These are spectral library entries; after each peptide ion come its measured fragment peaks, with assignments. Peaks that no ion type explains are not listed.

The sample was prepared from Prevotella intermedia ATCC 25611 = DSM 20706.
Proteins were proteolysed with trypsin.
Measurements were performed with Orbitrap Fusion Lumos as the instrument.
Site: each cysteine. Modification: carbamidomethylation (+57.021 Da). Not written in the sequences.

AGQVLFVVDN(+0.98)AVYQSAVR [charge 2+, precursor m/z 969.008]
120.080, 15 <immonium F>; 129.066, 13 <b2>; 136.076, 18 <immonium Y>; 175.119, 15 <y1>; 213.160, 13 <VL internal>
257.125, 74 <b3>; 285.156, 11 <GQV internal>; 328.199, 13 <y3-17>; 356.194, 33 <b4>; 360.229, 18 <VLF internal>
441.282, 13 <a5>; 452.253, 11 <b5-17>; 469.277, 20 <b5>; 560.316, 10 <y5>; 616.346, 10 <b6>
715.416, 12 <b7>; 723.381, 14 <y6>; 822.448, 13 <y7>; 893.484, 100 <y8>; 1008.514, 80 <y9>
1123.542, 58 <y10>; 1222.610, 78 <y11>; 1321.674, 53 <y12>; 1468.745, 59 <y13>; 1581.824, 18 <y14>
How sure: 0.99